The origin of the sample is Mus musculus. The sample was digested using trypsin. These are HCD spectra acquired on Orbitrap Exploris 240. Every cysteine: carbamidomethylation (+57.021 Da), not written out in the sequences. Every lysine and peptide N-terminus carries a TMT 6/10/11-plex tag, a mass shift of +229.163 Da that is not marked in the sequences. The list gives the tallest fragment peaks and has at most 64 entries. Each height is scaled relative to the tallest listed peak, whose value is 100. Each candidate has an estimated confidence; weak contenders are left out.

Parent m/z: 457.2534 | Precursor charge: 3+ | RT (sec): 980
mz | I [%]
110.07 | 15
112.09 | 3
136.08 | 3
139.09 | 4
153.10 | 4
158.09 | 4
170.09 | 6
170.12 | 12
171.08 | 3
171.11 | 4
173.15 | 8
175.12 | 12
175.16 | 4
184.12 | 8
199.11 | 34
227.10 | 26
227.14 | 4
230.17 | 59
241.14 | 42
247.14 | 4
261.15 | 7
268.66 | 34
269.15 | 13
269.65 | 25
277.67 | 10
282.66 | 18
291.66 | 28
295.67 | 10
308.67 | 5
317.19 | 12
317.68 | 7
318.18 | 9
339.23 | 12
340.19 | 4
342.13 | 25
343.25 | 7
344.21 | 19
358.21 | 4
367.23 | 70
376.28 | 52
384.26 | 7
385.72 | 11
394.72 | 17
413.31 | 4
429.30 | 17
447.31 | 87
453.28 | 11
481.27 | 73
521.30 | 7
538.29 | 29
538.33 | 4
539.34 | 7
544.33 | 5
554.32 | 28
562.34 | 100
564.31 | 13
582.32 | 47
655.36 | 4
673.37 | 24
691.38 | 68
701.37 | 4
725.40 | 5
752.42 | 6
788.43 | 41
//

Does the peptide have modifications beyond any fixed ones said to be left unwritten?
No, there is none to report.

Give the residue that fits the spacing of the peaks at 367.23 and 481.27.
The residue matching the gap of 114.04 is asparagine (N), residue mass 114.04.

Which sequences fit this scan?
HNTPEDAK
Confidence in the match: 0.99

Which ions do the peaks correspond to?
376.28: y1; 447.31: y2; 562.34: y3; 691.38: y4; 788.43: y5; 394.72: y5++; 367.23: b1; 184.12: b1++; 481.27: b2; 241.14: b2++; 582.32: b3; 291.66: b3++; 340.19: b4++; 429.30: y2-H2O; 544.33: y3-H2O; 673.37: y4-H2O; 385.72: y5-H2O++; 564.31: b3-H2O; 282.66: b3-H2O++; 339.23: a1; 453.28: a2; 554.32: a3; 171.11: int(TP-CO); 199.11: int(TP); 227.10: int(PE); 342.13: int(PED); 110.07: imm H; 230.17: whole tag

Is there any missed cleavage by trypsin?
None were missed.

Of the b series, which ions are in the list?
b1, b2, b3 and b4.